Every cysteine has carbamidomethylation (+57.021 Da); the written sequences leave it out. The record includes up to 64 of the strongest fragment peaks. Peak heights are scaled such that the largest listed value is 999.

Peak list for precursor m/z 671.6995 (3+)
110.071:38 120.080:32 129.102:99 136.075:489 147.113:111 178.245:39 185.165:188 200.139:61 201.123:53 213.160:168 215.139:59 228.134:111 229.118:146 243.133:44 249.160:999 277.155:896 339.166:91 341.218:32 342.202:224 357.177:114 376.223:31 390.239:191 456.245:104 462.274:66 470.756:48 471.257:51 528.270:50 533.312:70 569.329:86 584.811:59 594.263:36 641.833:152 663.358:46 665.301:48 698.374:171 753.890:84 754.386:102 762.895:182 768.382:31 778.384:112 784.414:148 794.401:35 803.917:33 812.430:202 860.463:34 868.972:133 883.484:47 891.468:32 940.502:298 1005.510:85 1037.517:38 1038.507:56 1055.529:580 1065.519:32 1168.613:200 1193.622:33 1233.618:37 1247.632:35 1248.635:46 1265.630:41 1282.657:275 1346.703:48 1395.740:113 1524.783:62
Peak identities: 147.11 = y1, 462.27 = y4, 533.31 = y5, 784.41 = y7, 883.48 = y8, 940.50 = y9, 470.76 = y9(2+), 1055.53 = y10, 528.27 = y10(2+), 1168.61 = y11, 584.81 = y11(2+), 1282.66 = y12, 641.83 = y12(2+), 1395.74 = y13, 698.37 = y13(2+), 1524.78 = y14, 762.90 = y14(2+), 812.43 = y15(2+), 868.97 = y16(2+), 277.16 = b2, 390.24 = b3, 129.10 = y1-H2O, 1037.52 = y10-H2O, 1038.51 = y10-NH3, 1265.63 = y12-NH3, 753.89 = y14-H2O(2+), 754.39 = y14-NH3(2+), 803.92 = y15-NH3(2+), 860.46 = y16-NH3(2+), 249.16 = a2, 185.17 = LV-CO internal, 200.14 = LN-CO internal, 201.12 = VE-CO internal, 213.16 = LV internal, 215.14 = EL-CO internal, 228.13 = LN internal, 229.12 = VE internal, 243.13 = EL internal, 339.17 = ELN-H2O internal, 341.22 = LNI internal, 342.20 = LVE internal, 357.18 = ELN internal, 376.22 = YLV internal, 456.25 = VELN internal, 110.07 = H immonium, 136.08 = Y immonium, 471.26 = y9(2+) M+1
Assignment: IYLVELNIDGVNHAAIMK
Probability correct: 99%
Modifications: none
Chemical formula: C91H149N23O26S
Calculated mass: 2012.0765 Da
Explained intensity: 90%
Species: Prevotella intermedia
Neutral mass: 2012.077 Da
Termini: one end was not made by the enzyme
Order taken from the database: I1-Y2, N12-H13, A15-M17

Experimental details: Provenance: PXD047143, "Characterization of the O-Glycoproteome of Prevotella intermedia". Taxonomy: Prevotella intermedia ATCC 25611 = DSM 20706. Recorded for this sample: strain: ATCC 25611. The sample was digested using trypsin. Instrument = Orbitrap Fusion Lumos.